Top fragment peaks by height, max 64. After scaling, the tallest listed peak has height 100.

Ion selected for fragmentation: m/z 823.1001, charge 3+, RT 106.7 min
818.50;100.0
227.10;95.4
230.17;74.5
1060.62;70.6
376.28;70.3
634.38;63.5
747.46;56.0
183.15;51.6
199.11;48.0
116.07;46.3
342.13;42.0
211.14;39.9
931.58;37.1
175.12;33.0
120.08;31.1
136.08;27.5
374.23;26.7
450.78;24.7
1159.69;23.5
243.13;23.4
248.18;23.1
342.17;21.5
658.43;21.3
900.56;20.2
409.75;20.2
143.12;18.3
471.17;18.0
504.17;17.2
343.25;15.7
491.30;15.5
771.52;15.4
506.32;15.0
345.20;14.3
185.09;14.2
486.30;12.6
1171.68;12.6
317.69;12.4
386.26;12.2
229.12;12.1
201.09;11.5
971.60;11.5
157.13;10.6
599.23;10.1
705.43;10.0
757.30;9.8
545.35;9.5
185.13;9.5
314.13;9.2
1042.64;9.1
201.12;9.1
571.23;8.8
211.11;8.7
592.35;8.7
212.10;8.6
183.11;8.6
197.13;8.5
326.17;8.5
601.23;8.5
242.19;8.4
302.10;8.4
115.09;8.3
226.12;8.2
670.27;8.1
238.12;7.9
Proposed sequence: [+229.1629]-LYQLALEVPLPEDEGAASPEP (99%)
Mods: a TMT 6/10/11-plex tag on the N-terminus
Elemental formula: C109[13C]4H176N23[15N]O37
Theoretical neutral mass: 2466.2733 Da
Precursor mass error: +2.1 ppm
Share of listed intensity explained: 49%
Backbone bonds with an ion: 10 of 20
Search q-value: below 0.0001
Protein: Ribosomal RNA small subunit methyltransferase I (rsmI, Q31RW3)
Taxon: Synechococcus elongatus
Neutral mass: 2466.278 Da
Peak annotations: {"818.50": "b(5)", "227.10": "y(2)-H2O", "230.17": "whole tag", "1060.62": "b(7)", "634.38": "b(3)", "747.46": "b(4)", "116.07": "y(1)", "342.13": "int PED", "931.58": "b(6)", "136.08": "imm. Y", "1159.69": "b(8)", "342.17": "y(3)", "471.17": "int PEDE", "343.25": "b(1)", "506.32": "b(2)", "599.23": "int PEDEGA", "314.13": "int SPE", "326.17": "int EVP", "302.10": "int DEG"}

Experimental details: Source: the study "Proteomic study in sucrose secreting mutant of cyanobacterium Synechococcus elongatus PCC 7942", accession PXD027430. organism=Synechococcus elongatus PCC 7942 = FACHB-805. Experimental condition: strain: PCC 7942. The protease used was trypsin. Measurements were performed with Q Exactive HF as the instrument.